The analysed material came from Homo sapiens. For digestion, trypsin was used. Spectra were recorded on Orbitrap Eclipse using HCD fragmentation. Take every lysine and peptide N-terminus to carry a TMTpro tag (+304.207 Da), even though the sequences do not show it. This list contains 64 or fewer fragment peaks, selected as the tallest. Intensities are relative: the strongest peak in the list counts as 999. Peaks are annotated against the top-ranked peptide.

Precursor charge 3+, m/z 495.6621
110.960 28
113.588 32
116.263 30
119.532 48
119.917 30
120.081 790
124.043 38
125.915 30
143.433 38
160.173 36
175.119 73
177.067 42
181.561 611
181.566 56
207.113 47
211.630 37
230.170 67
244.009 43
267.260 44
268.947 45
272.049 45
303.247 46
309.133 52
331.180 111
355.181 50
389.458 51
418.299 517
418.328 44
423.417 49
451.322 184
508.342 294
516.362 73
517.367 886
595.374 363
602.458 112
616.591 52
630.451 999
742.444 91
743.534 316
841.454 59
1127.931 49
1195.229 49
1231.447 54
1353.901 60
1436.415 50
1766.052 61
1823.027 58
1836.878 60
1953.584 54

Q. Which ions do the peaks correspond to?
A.
y(1): 451.32
y(2): 508.34
y(3): 595.37
y(4): 742.44
b(1): 418.30
b(2): 517.37
b(3): 630.45
b(4): 743.53
a(3): 602.46
Imm-F: 120.08

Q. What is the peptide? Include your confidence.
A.
1) LVLLFSGK - confident, 99%

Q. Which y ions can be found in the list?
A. y1, y2, y3 and y4.

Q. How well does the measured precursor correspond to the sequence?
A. With a calculated m/z of 495.6614, the error comes to +1.4 ppm.

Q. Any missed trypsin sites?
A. No missed cleavages.